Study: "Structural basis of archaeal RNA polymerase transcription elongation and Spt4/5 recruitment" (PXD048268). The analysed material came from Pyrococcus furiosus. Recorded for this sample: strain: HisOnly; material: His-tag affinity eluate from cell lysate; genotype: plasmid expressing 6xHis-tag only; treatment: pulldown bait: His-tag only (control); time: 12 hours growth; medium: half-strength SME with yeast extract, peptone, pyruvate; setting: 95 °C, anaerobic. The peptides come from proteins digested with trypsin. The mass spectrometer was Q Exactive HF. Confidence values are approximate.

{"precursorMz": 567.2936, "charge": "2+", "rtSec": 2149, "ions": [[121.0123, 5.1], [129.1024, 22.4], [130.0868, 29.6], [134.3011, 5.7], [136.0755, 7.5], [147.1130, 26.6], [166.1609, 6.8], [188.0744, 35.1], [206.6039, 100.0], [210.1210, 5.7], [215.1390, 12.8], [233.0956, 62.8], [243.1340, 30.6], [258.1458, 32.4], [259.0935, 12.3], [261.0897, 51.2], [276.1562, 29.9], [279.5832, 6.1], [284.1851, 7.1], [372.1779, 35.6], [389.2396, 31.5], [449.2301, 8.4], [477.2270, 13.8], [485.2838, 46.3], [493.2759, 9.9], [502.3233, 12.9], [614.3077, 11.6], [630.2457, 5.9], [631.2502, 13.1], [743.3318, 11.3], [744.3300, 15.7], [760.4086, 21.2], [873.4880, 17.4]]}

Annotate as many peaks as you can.
mz,ion
147.1130,y1
276.1562,y2
389.2396,y3
502.3233,y4
760.4086,y6
873.4880,y7
261.0897,b2
129.1024,y1-H2O
130.0868,y1-NH3
258.1458,y2-H2O
233.0956,a2
215.1390,internal-EI-CO
243.1340,internal-EI
259.0935,internal-EE
372.1779,internal-EIE

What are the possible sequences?
MEIEEIIEK
Certainty: 99%
Close rivals: none

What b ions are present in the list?
b2.

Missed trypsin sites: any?
No site was missed.